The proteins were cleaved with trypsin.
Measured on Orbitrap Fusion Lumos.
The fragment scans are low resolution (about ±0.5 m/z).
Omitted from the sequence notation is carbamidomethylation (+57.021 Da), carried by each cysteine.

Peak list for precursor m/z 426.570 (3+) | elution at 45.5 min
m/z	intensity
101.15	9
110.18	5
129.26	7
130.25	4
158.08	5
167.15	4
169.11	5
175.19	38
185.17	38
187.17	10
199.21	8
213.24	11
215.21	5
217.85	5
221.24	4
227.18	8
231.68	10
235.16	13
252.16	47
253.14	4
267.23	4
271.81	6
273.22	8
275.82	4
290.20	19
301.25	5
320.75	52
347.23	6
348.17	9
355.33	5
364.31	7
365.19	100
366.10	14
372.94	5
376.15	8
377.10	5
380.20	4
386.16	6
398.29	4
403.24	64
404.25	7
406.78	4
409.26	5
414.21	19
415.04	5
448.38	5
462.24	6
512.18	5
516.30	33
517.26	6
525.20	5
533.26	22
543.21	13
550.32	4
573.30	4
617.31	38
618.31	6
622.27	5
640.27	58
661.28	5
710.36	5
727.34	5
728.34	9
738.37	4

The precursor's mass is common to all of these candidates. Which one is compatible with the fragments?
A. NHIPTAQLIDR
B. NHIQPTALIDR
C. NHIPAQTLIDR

Option C. b and y ion matches: 8 for A, 6 for B and 13 for C.

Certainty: secure, 99%
Ions assigned:
110.18  immonium H
158.08  y1-NH3
175.19  y1
231.68  b4²⁺
235.16  b2-NH3
252.16  b2
267.23  b5²⁺
273.22  y2-NH3
290.20  y2
347.23  b3-H2O
348.17  b3-NH3
365.19  b3
366.10  b3 iso1
386.16  y3-NH3
403.24  y3
404.25  y3 iso1
462.24  b4
516.30  y4
517.26  y4 iso1
533.26  b5
543.21  b10-H2O²⁺
617.31  y5
618.31  y5 iso1
661.28  b6